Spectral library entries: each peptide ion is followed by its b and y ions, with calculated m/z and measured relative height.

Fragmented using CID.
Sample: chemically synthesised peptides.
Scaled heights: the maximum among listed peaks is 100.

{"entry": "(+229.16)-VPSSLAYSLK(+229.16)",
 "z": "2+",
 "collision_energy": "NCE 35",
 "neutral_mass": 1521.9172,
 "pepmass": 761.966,
 "peaks": [[329.239, 29, "b1"], [376.276, 7, "y1"], [489.360, 5, "y2"], [576.392, 10, "y3"], [597.850, 4, "y9²⁺"], [600.355, 3, "b4"], [713.440, 5, "b5"], [739.455, 11, "y4"], [784.477, 5, "b6"], [810.492, 9, "y5"], [923.576, 3, "y6"], [947.540, 5, "b7"], [1010.608, 2, "y7"], [1034.572, 4, "b8"], [1097.640, 2, "y8"], [1147.656, 3, "b9"], [1194.693, 100, "y9"]]}

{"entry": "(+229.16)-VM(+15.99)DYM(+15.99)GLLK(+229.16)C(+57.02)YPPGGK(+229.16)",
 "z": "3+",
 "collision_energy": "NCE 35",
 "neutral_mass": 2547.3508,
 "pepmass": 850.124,
 "peaks": [[376.276, 18, "y1"], [587.371, 18, "y4"], [591.301, 18, "b3"], [682.892, 9, "y8²⁺"], [684.424, 55, "y5"], [739.434, 18, "y9²⁺"], [754.364, 9, "b4"], [771.427, 18, "b9²⁺"], [795.976, 100, "y10²⁺"], [824.486, 36, "y11²⁺"], [901.400, 27, "b5"], [932.974, 27, "b11²⁺"], [979.536, 27, "y13²⁺"], [1007.518, 9, "y7"], [1087.048, 9, "b15²⁺"], [1541.847, 18, "b9"]]}

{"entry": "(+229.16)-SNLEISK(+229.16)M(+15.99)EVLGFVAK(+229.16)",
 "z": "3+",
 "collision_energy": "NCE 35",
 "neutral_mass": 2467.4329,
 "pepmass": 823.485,
 "peaks": [[376.276, 43, "y1"], [447.313, 43, "y2"], [546.381, 29, "y3"], [615.877, 29, "b7²⁺"], [673.372, 29, "b4"], [693.450, 29, "y4"], [750.471, 86, "y5"], [753.916, 100, "b9²⁺"], [841.999, 14, "y11²⁺"], [859.992, 29, "b11²⁺"], [863.555, 43, "y6"], [888.503, 29, "b12²⁺"], [898.541, 29, "y12²⁺"], [962.037, 29, "b13²⁺"], [962.624, 57, "y7"], [1011.571, 43, "b14²⁺"], [1047.089, 29, "b15²⁺"]]}

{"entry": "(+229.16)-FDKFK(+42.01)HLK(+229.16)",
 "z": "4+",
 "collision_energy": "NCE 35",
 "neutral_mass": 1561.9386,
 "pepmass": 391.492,
 "peaks": [[245.184, 2, "y2²⁺"], [310.684, 14, "b3²⁺"], [313.713, 8, "y3²⁺"], [315.202, 2, "y5³⁺"], [358.869, 2, "b6³⁺"], [376.276, 7, "y1"], [377.239, 1, "b1"], [396.564, 1, "b7³⁺"], [398.766, 9, "y4²⁺"], [472.300, 100, "y5²⁺"], [489.360, 4, "y2"], [537.800, 4, "b6²⁺"], [620.361, 2, "b3"], [626.419, 2, "y3"]]}

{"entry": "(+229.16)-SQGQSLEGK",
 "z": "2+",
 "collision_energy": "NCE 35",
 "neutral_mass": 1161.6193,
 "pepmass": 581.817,
 "peaks": [[204.134, 28, "y2"], [317.202, 5, "b1"], [331.179, 1, "y6²⁺"], [333.177, 12, "y3"], [423.719, 1, "y8²⁺"], [445.261, 8, "b2"], [446.261, 11, "y4"], [502.282, 9, "b3"], [533.293, 17, "y5"], [630.341, 28, "b4"], [661.352, 3, "y6"], [717.373, 35, "b5"], [718.373, 17, "y7"], [830.457, 44, "b6"], [846.432, 3, "y8"], [959.500, 100, "b7"], [1016.521, 21, "b8"]]}

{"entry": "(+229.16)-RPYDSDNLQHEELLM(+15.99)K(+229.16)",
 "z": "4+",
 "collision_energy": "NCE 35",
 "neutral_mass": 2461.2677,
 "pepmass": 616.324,
 "peaks": [[318.701, 2, "y3²⁺"], [375.243, 2, "y4²⁺"], [376.276, 15, "y1"], [381.211, 11, "b4²⁺"], [382.213, 4, "y7³⁺"], [462.594, 5, "y9³⁺"], [482.240, 10, "b6²⁺"], [483.324, 2, "b2"], [485.911, 4, "b10³⁺"], [500.608, 2, "y10³⁺"], [504.286, 3, "y6²⁺"], [523.311, 23, "y2"], [539.262, 3, "b7²⁺"], [567.961, 2, "y12³⁺"], [572.815, 100, "y7²⁺"], [595.804, 20, "b8²⁺"], [609.634, 32, "b13³⁺"], [636.395, 13, "y3"], [646.387, 2, "b3"], [659.833, 10, "b9²⁺"], [660.658, 11, "y14³⁺"], [696.340, 10, "b15³⁺"], [728.363, 10, "b10²⁺"], [749.479, 6, "y4"], [750.408, 7, "y10²⁺"], [792.884, 3, "b11²⁺"], [848.446, 2, "b5"], [851.438, 5, "y12²⁺"], [857.405, 4, "b12²⁺"], [878.522, 4, "y5"], [913.947, 4, "b13²⁺"], [970.489, 1, "b14²⁺"], [1007.564, 1, "y6"], [1077.516, 2, "b7"]]}

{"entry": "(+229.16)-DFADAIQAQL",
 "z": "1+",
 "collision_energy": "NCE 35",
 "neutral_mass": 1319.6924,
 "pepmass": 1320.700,
 "peaks": [[492.266, 7, "b2"], [563.303, 11, "b3"], [678.330, 100, "b4"], [749.367, 68, "b5"], [862.451, 79, "b6"], [990.509, 81, "b7"], [1061.547, 65, "b8"], [1189.605, 68, "b9"]]}

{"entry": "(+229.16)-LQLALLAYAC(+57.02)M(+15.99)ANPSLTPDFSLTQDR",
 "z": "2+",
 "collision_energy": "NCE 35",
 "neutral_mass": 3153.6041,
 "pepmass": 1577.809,
 "peaks": [[471.313, 11, "b2"], [519.252, 4, "y4"], [584.397, 20, "b3"], [632.336, 6, "y5"], [655.434, 44, "b4"], [719.368, 7, "y6"], [768.518, 59, "b5"], [831.410, 2, "y15²⁺"], [866.437, 70, "y7"], [881.602, 81, "b6"], [904.928, 4, "y16²⁺"], [952.639, 85, "b7"], [981.464, 7, "y8"], [984.943, 2, "y17²⁺"], [1078.516, 85, "y9"], [1101.993, 6, "y19²⁺"], [1115.703, 39, "b8"], [1137.512, 7, "y20²⁺"], [1179.564, 67, "y10"], [1186.740, 31, "b9"], [1250.596, 4, "y22²⁺"], [1286.115, 6, "y23²⁺"], [1292.648, 20, "y11"], [1346.770, 19, "b10"], [1379.680, 13, "y12"], [1476.733, 100, "y13"], [1493.806, 13, "b11"], [1564.843, 2, "b12"], [1590.776, 9, "y14"], [1661.813, 15, "y15"], [1678.886, 48, "b13"], [1775.939, 4, "b14"], [1808.848, 6, "y16"], [1862.971, 6, "b15"], [1968.879, 9, "y17"], [1976.055, 20, "b16"]]}

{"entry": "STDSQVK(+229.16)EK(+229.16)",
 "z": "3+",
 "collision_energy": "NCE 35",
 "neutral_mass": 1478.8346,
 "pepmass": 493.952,
 "peaks": [[189.087, 5, "b2"], [304.114, 4, "b3"], [376.276, 28, "y1"], [391.146, 6, "b4"], [431.792, 100, "y3²⁺"], [481.326, 86, "y4²⁺"], [505.318, 38, "y2"], [519.205, 10, "b5"], [545.355, 19, "y5²⁺"], [552.790, 21, "b8²⁺"], [588.871, 33, "y6²⁺"], [618.273, 18, "b6"], [646.385, 59, "y7²⁺"]]}

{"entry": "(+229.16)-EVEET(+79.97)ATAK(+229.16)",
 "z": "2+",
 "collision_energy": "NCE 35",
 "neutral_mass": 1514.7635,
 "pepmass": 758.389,
 "peaks": [[310.202, 2, "y4²⁺"], [359.213, 16, "b1"], [376.276, 48, "y1"], [400.709, 4, "y5²⁺"], [447.313, 25, "y2"], [458.281, 19, "b2"], [465.231, 8, "y6²⁺"], [529.752, 12, "y7²⁺"], [548.361, 26, "y3"], [579.286, 4, "y8²⁺"], [587.324, 43, "b3"], [619.398, 100, "y4"], [716.366, 46, "b4"], [800.412, 53, "y5"], [897.380, 1, "b5"], [929.454, 10, "y6"], [968.418, 3, "b6"], [1058.497, 3, "y7"], [1069.465, 3, "b7"], [1140.502, 3, "b8"], [1157.565, 4, "y8"]]}

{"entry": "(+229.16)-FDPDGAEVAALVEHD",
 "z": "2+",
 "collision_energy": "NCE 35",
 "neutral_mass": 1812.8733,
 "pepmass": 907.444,
 "peaks": [[271.104, 10, "y2"], [377.239, 9, "b1"], [400.146, 14, "y3"], [427.224, 1, "y8²⁺"], [491.746, 7, "y9²⁺"], [492.266, 94, "b2"], [499.215, 15, "y4"], [555.775, 2, "y11²⁺"], [589.318, 3, "b3"], [612.299, 16, "y5"], [613.288, 10, "y12²⁺"], [661.815, 6, "y13²⁺"], [683.336, 25, "y6"], [704.345, 52, "b4"], [719.328, 8, "y14²⁺"], [754.373, 19, "y7"], [761.367, 13, "b5"], [832.404, 39, "b6"], [840.925, 100, "b14²⁺"], [853.441, 18, "y8"], [961.446, 46, "b7"], [982.484, 4, "y9"], [1053.521, 3, "y10"], [1060.515, 26, "b8"], [1110.543, 45, "y11"], [1131.552, 28, "b9"], [1202.589, 40, "b10"], [1225.570, 4, "y12"], [1315.673, 38, "b11"], [1322.622, 74, "y13"], [1414.742, 51, "b12"], [1437.649, 5, "y14"], [1543.784, 55, "b13"]]}

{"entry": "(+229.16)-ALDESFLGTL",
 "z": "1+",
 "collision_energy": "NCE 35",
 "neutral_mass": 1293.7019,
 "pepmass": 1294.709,
 "peaks": [[414.291, 4, "b2"], [529.318, 40, "b3"], [637.356, 2, "y6"], [658.361, 20, "b4"], [745.393, 26, "b5"], [892.461, 64, "b6"], [1005.545, 100, "b7"], [1062.567, 48, "b8"], [1163.615, 53, "b9"]]}

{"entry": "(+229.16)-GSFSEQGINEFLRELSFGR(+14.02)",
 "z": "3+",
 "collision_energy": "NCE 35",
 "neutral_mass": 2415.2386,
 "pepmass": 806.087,
 "peaks": [[240.632, 1, "y4²⁺"], [246.156, 3, "y2"], [287.192, 4, "b1"], [297.174, 2, "y5²⁺"], [374.224, 10, "b2"], [393.224, 7, "y3"], [439.746, 2, "y7²⁺"], [480.257, 16, "y4"], [496.288, 5, "y8²⁺"], [521.292, 15, "b3"], [569.822, 50, "y9²⁺"], [593.341, 33, "y5"], [608.324, 17, "b4"], [634.343, 9, "y10²⁺"], [691.365, 11, "y11²⁺"], [722.383, 33, "y6"], [737.367, 56, "b5"], [747.907, 9, "y12²⁺"], [776.418, 35, "y13²⁺"], [840.447, 55, "y14²⁺"], [847.939, 21, "b13²⁺"], [865.425, 29, "b6"], [878.484, 7, "y7"], [904.968, 13, "y15²⁺"], [912.460, 50, "b14²⁺"], [922.447, 47, "b7"], [948.484, 23, "y16²⁺"], [969.002, 20, "b15²⁺"], [991.568, 5, "y8"], [1012.518, 37, "b16²⁺"], [1022.018, 26, "y17²⁺"], [1035.531, 29, "b8"], [1065.534, 28, "y18²⁺"], [1086.052, 31, "b17²⁺"], [1114.563, 100, "b18²⁺"], [1138.637, 4, "y9"], [1149.574, 7, "b9"], [1278.616, 15, "b10"], [1381.722, 2, "y11"], [1425.685, 4, "b11"], [1538.769, 3, "b12"]]}

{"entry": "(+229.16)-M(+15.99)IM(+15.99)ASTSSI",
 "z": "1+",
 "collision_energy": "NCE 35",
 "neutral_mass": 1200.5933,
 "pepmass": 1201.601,
 "peaks": [[377.206, 15, "b1"], [490.290, 33, "b2"], [494.246, 2, "y5"], [565.283, 5, "y6"], [637.325, 30, "b3"], [708.362, 30, "b4"], [712.318, 8, "y7"], [795.394, 32, "b5"], [825.402, 11, "y8"], [896.442, 61, "b6"], [983.474, 80, "b7"], [1070.506, 100, "b8"]]}